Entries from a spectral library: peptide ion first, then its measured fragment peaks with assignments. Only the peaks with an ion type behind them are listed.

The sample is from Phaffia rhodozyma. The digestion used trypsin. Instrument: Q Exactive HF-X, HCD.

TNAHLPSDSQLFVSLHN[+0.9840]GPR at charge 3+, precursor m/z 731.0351
BEGIN PEAKS
{110.072, 21} [imm(H)]
{120.081, 44} [imm(F)]
{175.119, 16} [y1]
{216.098, 16} [b2]
{223.155, 9} [internal HL-CO]
{233.165, 11} [internal LF-CO]
{251.150, 11} [internal HL]
{261.159, 6} [internal LF]
{291.143, 13} [y5²⁺]
{300.119, 6} [internal PSD]
{322.187, 7} [internal AHL]
{329.193, 100} [y3]
{391.201, 8} [y7²⁺]
{396.200, 17} [a4]
{418.698, 6} [b8²⁺]
{424.193, 47} [b4]
{440.734, 9} [y8²⁺]
{444.220, 38} [y4]
{509.282, 10} [a5]
{514.268, 10} [y9²⁺]
{515.209, 10} [internal PSDSQ]
{517.238, 10} [b10-H2O²⁺]
{526.243, 25} [b10²⁺]
{537.277, 54} [b5]
{581.278, 30} [y5]
{582.784, 12} [b11²⁺]
{628.292, 9} [internal PSDSQL]
{694.364, 14} [y6]
{781.394, 59} [y7]
{827.912, 40} [y15²⁺]
{836.391, 11} [b8]
{880.465, 42} [y8]
{884.451, 7} [y16²⁺]
{884.952, 9} [y16²⁺ 13C]
{1027.531, 35} [y9]
{1051.477, 20} [b10]
{1140.614, 13} [y10]
{1164.564, 12} [b11]
{1311.626, 7} [b12]
END PEAKS
Assignment confidence: high, 99%

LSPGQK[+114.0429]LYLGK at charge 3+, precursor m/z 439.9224
BEGIN PEAKS
{129.102, 61} [y1-H2O]
{130.086, 47} [y1-NH3]
{136.076, 75} [imm(Y)]
{147.113, 42} [y1]
{159.113, 25} [y3²⁺]
{173.128, 89} [a2]
{183.113, 15} [b2-H2O]
{186.123, 13} [y2-H2O]
{201.123, 75} [b2]
{204.134, 88} [y2]
{283.140, 14} [internal PGQ]
{317.218, 44} [y3]
{418.251, 59} [y6²⁺]
{480.281, 45} [y4]
{525.278, 16} [internal PGQK[+114.0429]]
{559.321, 100} [y9²⁺]
{593.366, 19} [y5]
{638.361, 18} [internal PGQK[+114.0429]L]
{801.424, 18} [internal PGQK[+114.0429]LY]
{1020.578, 16} [y8]
END PEAKS
Assignment confidence: high, 99%

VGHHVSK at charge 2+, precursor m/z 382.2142
BEGIN PEAKS
{110.072, 86} [imm(H)]
{129.102, 100} [a2]
{130.086, 42} [y1-NH3]
{147.113, 54} [y1]
{157.097, 15} [b2]
{195.088, 21} [internal GH]
{209.140, 22} [internal HV-CO]
{216.134, 22} [y2-H2O]
{234.145, 53} [y2]
{237.135, 48} [internal HV]
{275.125, 24} [internal HH]
{276.145, 19} [b3-H2O]
{294.156, 35} [b3]
{304.169, 78} [y5²⁺]
{323.674, 12} [y6-H2O²⁺]
{324.165, 11} [y6-NH3²⁺]
{332.146, 26} [internal GHH]
{332.680, 87} [y6²⁺]
{333.213, 17} [y3]
{373.209, 29} [precursor-H2O²⁺]
{374.193, 8} [internal HHV]
{403.220, 29} [a4]
{431.215, 63} [b4]
{452.260, 9} [y4-H2O]
{461.226, 8} [internal HHVS]
{470.272, 64} [y4]
{502.289, 16} [a5]
{530.283, 22} [b5]
{599.305, 11} [b6-H2O]
{607.330, 20} [y5]
{617.315, 14} [b6]
{664.352, 59} [y6]
END PEAKS
Assignment confidence: high, 99%

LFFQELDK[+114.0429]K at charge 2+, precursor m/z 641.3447
BEGIN PEAKS
{120.081, 100} [imm(F)]
{129.102, 32} [y1-H2O]
{147.113, 13} [y1]
{233.165, 65} [a2]
{261.159, 37} [b2]
{371.240, 21} [y2-H2O]
{389.250, 42} [y2]
{504.277, 15} [y3]
{617.361, 14} [y4]
{746.407, 26} [y5]
{1021.525, 29} [y7]
END PEAKS
Assignment confidence: high, 99%